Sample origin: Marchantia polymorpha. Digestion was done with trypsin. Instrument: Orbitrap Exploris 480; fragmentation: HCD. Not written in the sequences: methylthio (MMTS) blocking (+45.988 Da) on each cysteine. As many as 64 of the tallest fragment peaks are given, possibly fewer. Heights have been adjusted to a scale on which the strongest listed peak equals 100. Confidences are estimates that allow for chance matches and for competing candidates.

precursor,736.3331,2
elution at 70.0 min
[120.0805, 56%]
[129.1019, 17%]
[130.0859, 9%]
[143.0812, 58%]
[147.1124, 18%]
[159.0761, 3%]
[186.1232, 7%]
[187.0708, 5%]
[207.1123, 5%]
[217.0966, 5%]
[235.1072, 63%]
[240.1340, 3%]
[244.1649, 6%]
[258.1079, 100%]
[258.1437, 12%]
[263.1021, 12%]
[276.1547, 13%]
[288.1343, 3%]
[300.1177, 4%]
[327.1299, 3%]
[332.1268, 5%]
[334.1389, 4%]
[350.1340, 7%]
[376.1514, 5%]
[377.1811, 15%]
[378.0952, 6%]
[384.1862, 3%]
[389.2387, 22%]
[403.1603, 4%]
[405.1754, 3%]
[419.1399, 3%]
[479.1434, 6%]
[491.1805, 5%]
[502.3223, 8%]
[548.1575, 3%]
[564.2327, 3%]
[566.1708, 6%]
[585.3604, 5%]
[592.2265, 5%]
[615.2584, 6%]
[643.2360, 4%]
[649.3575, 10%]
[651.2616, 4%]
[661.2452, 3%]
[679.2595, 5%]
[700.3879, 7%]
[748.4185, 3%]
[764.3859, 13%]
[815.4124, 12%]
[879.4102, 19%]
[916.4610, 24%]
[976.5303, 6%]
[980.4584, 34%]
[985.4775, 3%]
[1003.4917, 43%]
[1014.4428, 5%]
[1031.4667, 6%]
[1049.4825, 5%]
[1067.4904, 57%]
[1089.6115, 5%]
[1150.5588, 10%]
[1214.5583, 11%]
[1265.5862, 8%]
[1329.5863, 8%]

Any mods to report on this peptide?
Modified: yes (oxidation on M9).

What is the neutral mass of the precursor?
1470.652 Da, found by subtracting 1.00728 from the m/z and multiplying the difference by 2.

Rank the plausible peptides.
AADFSTDDM[+15.9949]ILEK - 0.99

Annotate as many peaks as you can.
b3: 258.1079
int. FS: 235.1072
b2: 143.0812
y9: 1067.4904
imm F: 120.0805
y9-CH4SO: 1003.4917
y8: 980.4584
y8-CH4SO: 916.4610
y3: 389.2387
y7: 879.4102
y1: 147.1124
y1-H2O: 129.1019
a4: 377.1811
y2: 276.1547
y6: 764.3859
int. DF: 263.1021
y7-CH4SO: 815.4124
y2-H2O: 258.1437
y10: 1214.5583
y10-CH4SO: 1150.5588
y5: 649.3575
y1-NH3: 130.0859
y11-CH4SO: 1265.5862
y4: 502.3223
y11: 1329.5863
y6-CH4SO: 700.3879
int. DFS: 350.1340
int. DDM[+15.9949]: 378.0952
int. TDDM[+15.9949]: 479.1434
int. AD: 187.0708
int. DM[+15.9949]I: 376.1514
y9-H2O: 1049.4825
int. FS-H2O: 217.0966
y5-CH4SO: 585.3604
int. DDM[+15.9949]I: 491.1805
int. FS-CO: 207.1123
int. ADF: 334.1389
int. STDD: 419.1399
b4: 405.1754
int. AD-CO: 159.0761

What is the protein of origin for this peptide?
NAD-dependent epimerase/dehydratase domain-containing protein (AXG93_3822s1230, A0A176WJZ0), residues 399 to 411.

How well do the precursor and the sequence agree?
The calculated value is m/z 736.3347, and the resulting error is -2.2 ppm.

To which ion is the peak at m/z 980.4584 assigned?
That peak, m/z 980.4584, is y8: the last 8 residues (TDDMILEK), charge 1+.

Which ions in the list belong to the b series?
b2, b3 and b4.